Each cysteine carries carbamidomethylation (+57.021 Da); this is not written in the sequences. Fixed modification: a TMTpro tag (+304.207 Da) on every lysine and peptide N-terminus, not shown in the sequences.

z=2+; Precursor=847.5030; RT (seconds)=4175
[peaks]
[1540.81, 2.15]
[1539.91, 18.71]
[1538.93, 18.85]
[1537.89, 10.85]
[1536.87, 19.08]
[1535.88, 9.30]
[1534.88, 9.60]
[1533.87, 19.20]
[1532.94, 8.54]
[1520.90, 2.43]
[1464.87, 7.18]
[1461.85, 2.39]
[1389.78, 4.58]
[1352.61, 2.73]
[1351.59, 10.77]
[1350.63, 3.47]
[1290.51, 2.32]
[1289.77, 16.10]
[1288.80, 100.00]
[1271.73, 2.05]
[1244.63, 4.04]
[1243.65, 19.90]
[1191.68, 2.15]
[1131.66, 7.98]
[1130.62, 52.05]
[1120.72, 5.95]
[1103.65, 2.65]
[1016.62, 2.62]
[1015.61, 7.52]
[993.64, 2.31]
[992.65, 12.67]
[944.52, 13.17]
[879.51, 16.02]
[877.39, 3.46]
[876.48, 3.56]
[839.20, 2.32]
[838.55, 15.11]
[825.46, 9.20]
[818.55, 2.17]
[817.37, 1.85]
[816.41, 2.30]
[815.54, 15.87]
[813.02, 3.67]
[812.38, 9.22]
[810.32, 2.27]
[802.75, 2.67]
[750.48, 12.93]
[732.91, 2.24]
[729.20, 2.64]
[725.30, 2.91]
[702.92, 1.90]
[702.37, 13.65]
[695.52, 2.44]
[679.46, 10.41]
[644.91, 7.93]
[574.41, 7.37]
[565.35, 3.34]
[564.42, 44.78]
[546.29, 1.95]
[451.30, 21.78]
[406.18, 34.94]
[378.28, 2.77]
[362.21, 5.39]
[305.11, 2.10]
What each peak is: 378.28 (a1+), 406.18 (b1+), 451.30 (y1+), 564.42 (y2+), 565.35 (y2+ isotope), 574.41 (b3+), 644.91 (y9++), 679.46 (y3+), 702.37 (b4+), 750.48 (y4+), 815.54 (b5+), 816.41 (b5+ isotope), 838.55 (precursor-H2O++), 879.51 (y5+), 944.52 (b6+), 992.65 (y6+), 993.64 (y6+ isotope), 1015.61 (b7+), 1016.62 (b7+ isotope), 1103.65 (y7-NH3+), 1120.72 (y7+), 1130.62 (b8+), 1131.66 (b8+ isotope), 1191.68 (y8+), 1243.65 (b9+), 1244.63 (b9+ isotope), 1271.73 (y9-NH3+), 1288.80 (y9+), 1289.77 (y9+ isotope)
Match: TPAQIEADIK
Chance of being right: 99%
PTMs: only the fixed ones
Formula: C63[13C]14H130N14[15N]4O23
Theoretical neutral mass: 1692.9907 Da
Explained intensity: 68%
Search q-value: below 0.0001
Taxon: Streptomyces formicae

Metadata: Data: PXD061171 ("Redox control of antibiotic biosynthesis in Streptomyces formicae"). Sample origin: Streptomyces formicae. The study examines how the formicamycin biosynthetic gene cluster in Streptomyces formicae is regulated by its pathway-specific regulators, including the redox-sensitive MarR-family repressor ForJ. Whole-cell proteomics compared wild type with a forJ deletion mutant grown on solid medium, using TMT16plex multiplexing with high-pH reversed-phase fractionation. Conditions of this sample: material: whole-cell biomass; medium: SFM agar; time: 5 days growth. The proteins had been digested by trypsin. Note that the data were acquired on Orbitrap Eclipse with CID fragmentation. Fragment tolerance: 0.5 m/z.